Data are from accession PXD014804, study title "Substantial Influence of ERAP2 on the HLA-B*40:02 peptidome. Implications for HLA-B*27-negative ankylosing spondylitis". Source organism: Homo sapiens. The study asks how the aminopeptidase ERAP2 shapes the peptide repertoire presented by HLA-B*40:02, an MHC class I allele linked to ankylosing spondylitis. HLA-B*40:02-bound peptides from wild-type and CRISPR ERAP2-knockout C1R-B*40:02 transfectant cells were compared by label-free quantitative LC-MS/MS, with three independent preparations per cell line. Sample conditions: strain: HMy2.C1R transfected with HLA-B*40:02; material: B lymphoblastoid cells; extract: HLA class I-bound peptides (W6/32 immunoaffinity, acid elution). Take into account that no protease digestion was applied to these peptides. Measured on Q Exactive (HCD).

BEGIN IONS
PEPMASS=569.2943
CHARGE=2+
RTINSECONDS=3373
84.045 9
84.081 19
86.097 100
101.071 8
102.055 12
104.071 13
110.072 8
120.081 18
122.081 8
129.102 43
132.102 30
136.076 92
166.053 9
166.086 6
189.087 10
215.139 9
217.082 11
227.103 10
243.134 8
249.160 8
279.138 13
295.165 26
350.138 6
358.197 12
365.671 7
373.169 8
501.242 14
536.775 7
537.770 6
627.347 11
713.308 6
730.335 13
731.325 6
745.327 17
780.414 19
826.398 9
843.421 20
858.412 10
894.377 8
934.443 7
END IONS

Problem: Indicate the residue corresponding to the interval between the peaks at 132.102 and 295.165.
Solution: The separation is 163.063, consistent with tyrosine (Y) at residue mass 163.063.

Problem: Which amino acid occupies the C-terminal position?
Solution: Leucine or isoleucine (L/I)

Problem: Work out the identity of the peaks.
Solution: 84.045 (immonium E-H2O) | 84.081 (immonium K-NH3) | 86.097 (immonium L/I) | 101.071 (immonium Q) | 102.055 (immonium E) | 132.102 (y1) | 136.076 (immonium Y) | 189.087 (a2) | 217.082 (b2) | 295.165 (y2) | 365.671 (b6^2) | 713.308 (b6-NH3) | 730.335 (b6) | 826.398 (b7-NH3) | 843.421 (b7)

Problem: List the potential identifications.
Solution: {"SEKQEQLYL": "99%"}

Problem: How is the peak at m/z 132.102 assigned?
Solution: The ion at m/z 132.102 is y1, corresponding to the last residue (L), charge 1+.

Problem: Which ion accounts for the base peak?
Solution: mz=86.097; ion=immonium L/I; description=the immonium ion of leucine or isoleucine